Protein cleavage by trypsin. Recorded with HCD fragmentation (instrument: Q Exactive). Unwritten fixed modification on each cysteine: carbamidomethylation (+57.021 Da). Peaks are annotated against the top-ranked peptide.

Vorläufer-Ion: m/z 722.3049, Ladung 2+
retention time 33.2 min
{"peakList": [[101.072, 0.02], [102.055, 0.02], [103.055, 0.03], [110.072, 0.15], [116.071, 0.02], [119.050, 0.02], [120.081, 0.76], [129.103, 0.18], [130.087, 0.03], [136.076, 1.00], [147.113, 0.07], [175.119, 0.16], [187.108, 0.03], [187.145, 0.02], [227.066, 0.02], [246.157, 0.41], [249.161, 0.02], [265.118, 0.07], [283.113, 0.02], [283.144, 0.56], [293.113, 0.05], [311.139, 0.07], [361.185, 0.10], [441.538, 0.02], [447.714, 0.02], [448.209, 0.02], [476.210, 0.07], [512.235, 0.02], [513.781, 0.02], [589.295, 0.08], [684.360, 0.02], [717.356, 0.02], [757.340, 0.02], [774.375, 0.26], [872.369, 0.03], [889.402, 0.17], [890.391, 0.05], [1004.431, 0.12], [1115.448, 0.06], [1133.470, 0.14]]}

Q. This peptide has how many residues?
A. Its length is 12 residues.

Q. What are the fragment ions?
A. 175.119 = y1 +R, 246.157 = y2 +A, 361.185 = y3 +D, 476.210 = y4 +D, 589.295 = y5 +L, 717.356 = y6 +Q, 774.375 = y7 +G, 889.402 = y8 +N[+0.9840], 1004.431 = y9 +D, 1133.470 = y10 +E, 311.139 = b2 +FY, 872.369 = y8-NH3, 283.144 = a2, 265.118 = YE-CO internal, 293.113 = YE internal, 101.072 = immonium Q, 102.055 = immonium E, 120.081 = immonium F, 136.076 = immonium Y

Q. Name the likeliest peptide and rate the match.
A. FYEDN[+0.9840]GQLDDAR [secure, 99%]